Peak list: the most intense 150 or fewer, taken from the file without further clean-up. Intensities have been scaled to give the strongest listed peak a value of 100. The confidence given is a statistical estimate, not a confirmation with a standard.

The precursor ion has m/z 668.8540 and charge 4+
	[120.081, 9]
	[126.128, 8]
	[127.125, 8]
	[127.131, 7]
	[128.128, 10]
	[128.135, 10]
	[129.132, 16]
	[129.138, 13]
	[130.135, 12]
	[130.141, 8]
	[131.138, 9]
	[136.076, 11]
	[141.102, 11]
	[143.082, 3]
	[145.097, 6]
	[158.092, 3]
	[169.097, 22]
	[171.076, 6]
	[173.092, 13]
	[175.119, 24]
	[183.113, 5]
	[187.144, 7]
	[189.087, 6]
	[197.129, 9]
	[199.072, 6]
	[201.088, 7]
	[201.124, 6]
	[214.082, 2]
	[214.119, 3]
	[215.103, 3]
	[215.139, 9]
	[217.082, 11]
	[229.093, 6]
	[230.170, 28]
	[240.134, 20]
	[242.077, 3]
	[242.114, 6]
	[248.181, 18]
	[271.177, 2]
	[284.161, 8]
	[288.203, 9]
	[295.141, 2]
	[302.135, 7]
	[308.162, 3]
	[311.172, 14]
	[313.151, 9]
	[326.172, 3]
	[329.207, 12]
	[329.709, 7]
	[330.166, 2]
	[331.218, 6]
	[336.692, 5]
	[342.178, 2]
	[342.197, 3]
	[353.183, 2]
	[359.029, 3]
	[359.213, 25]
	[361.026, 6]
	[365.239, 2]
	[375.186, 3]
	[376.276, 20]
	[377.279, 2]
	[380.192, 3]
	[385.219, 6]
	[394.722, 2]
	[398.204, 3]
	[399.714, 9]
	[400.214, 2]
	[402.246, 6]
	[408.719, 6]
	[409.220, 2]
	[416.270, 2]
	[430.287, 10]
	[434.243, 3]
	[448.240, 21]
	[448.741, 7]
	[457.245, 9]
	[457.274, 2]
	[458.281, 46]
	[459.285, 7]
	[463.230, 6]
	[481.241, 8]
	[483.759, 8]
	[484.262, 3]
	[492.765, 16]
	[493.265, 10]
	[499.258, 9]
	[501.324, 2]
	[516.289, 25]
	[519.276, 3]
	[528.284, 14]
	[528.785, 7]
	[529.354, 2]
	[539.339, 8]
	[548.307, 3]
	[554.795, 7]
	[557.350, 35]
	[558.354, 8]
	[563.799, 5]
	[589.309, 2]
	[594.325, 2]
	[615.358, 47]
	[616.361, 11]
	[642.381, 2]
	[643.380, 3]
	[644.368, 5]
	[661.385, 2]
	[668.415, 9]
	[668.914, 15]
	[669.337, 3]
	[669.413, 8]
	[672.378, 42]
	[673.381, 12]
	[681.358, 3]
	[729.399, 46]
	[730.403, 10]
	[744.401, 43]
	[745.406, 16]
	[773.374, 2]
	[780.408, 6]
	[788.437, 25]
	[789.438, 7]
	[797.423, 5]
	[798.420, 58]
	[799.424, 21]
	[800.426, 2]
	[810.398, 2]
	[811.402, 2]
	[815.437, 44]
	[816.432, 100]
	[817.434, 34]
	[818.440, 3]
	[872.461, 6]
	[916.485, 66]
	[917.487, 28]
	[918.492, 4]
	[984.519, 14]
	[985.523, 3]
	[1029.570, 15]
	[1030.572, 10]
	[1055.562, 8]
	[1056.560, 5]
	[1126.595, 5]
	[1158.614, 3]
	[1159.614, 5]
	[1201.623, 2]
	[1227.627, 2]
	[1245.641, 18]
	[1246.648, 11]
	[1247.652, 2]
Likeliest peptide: (tmt)-EVVDGSPAAASTISEITAEVNNLR
Estimated confidence: 99%
Monoisotopic mass: 2671.3867 Da
Intensity explained: 78%
Cleavages seen: 20 of 23
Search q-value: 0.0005
Protein: Villin-like protein (VILL, O15195)
Taxon: Homo sapiens
Observed mass: 2671.387 Da
Order not fixed by the main ion series: P7-A8, S11-I13
Marked peaks:
- reporter, 126.128
- reporter, 127.125
- reporter, 127.131
- reporter, 128.128
- reporter, 128.135
- reporter, 129.132
- reporter, 129.138
- reporter, 130.135
- reporter, 130.141
- reporter, 131.138
- PA-CO internal, 141.102
- AA internal, 143.082
- TA-CO internal, 145.097
- y1-NH3, 158.092
- PA internal, 169.097
- ST-H2O internal, 171.076
- TA internal, 173.092
- y1, 175.119
- IS-H2O internal, 183.113
- TI-CO internal, 187.144
- ST internal, 189.087
- TI-H2O internal, 197.129
- SE-H2O internal, 199.072
- AE internal, 201.088
- IS internal, 201.124
- VN internal, 214.119
- VD internal, 215.103
- TI internal, 215.139
- SE internal, 217.082
- NN internal, 229.093
- whole tag, 230.170
- PAA internal, 240.134
- GSP internal, 242.114
- y2-NH3, 271.177
- y2, 288.203
- TAE internal, 302.135
- PAAA internal, 311.172
- GSPA internal, 313.151
- ISE internal, 330.166
- a1, 331.218
- NNL internal, 342.178
- b1, 359.213
- y3-NH3, 385.219
- PAAAS internal, 398.204
- y3, 402.246
- a2, 430.287
- b2, 458.281
- b2 M+1, 459.285
- y4-NH3, 499.258
- y4, 516.289
- a3, 529.354
- b3-H2O, 539.339
- b3, 557.350
- b3 M+1, 558.354
- y5, 615.358
- y5 M+1, 616.361
- b4, 672.378
- b4 M+1, 673.381
- b5, 729.399
- b5 M+1, 730.403
- y6, 744.401
- y6 M+1, 745.406
- a6, 788.437
- a6 M+1, 789.438
- y7-H2O, 797.423
- b6-H2O, 798.420
- b6-H2O M+1, 799.424
- b6-H2O M+2, 800.426
- y7, 815.437
- b6, 816.432
- b6 M+1, 817.434
- b6 M+2, 818.440
- y8, 916.485
- y8 M+1, 917.487
- y8 M+2, 918.492
- b8, 984.519
- b8 M+1, 985.523
- y9, 1029.570
- y9 M+1, 1030.572
- b9, 1055.562
- b9 M+1, 1056.560
- b10, 1126.595
- y10, 1158.614
- y11-H2O, 1227.627
- y11, 1245.641
- y11 M+1, 1246.648
- y11 M+2, 1247.652

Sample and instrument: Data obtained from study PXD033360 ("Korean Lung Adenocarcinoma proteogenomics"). Sample: Homo sapiens. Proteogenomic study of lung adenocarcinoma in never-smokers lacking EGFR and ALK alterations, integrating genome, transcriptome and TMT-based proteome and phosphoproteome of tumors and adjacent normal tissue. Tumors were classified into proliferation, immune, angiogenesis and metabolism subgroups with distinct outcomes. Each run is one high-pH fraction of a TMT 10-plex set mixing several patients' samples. The proteins were cleaved with trypsin. For these measurements the instrument was Q Exactive and fragmentation was done by HCD.